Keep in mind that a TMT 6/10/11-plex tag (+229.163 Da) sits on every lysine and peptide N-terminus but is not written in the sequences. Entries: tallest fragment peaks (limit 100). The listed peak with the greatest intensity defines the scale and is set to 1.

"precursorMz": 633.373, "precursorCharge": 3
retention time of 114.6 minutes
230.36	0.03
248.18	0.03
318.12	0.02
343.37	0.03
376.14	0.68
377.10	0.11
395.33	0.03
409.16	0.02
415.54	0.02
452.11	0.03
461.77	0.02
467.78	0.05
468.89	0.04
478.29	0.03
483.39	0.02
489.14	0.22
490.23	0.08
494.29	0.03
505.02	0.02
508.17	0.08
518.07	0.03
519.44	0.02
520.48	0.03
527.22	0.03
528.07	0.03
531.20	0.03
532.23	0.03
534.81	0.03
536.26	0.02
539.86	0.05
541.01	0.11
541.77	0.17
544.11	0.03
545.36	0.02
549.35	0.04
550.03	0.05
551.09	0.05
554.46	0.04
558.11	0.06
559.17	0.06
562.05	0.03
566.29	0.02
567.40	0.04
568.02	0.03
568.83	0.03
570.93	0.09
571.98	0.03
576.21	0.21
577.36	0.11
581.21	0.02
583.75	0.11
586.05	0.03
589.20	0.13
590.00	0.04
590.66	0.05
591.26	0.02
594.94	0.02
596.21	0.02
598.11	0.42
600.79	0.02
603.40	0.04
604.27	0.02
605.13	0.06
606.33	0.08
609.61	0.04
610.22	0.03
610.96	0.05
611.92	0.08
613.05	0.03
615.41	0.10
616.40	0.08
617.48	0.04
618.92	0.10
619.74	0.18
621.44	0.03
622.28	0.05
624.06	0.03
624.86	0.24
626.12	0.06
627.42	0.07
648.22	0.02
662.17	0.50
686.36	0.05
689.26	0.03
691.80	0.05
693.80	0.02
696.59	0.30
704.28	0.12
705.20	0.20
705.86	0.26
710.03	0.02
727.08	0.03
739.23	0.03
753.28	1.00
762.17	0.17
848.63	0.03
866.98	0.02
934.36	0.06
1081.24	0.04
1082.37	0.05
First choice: SEIIDFFLGASLK, 99%
Molecular formula: C84[13C]8H146N16[15N]2O24 | Monoisotopic mass: 1897.0966 Da | Explained intensity: 40% | Cleavages seen: 6 of 12 | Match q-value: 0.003 | From protein: Small ribosomal subunit protein uS5 (RPS2, P15880) | Protein's organism: Homo sapiens | Precursor neutral mass: 1897.097 Da | Termini: one end was not made by the enzyme
Annotation: 376.14 = y1 | 377.10 = y1 iso1 | 489.14 = y2 | 490.23 = y2 iso1 | 531.20 = a3 | 541.77 = b7^2 | 576.21 = y3 | 598.11 = b8^2 | 662.17 = b10^2 | 696.59 = b11-18^2 | 704.28 = y5 | 705.86 = b11^2 | 762.17 = b12^2 | 934.36 = b6

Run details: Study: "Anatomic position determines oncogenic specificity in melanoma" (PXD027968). The sample material stems from Homo sapiens. Sample conditions: strain: WM3918; material: melanoma cells; genotype: CRKL overexpression; extract: anti-V5 immunoprecipitation; multiplexed groups: V5-tagged CRKL bait (6 replicates) and untagged CRKL control (5 replicates). Enzyme used for proteolysis: trypsin. The instrument was Orbitrap Fusion Lumos, and the fragmentation method was CID. Low-resolution MS/MS; allow 0.5 m/z on fragment masses.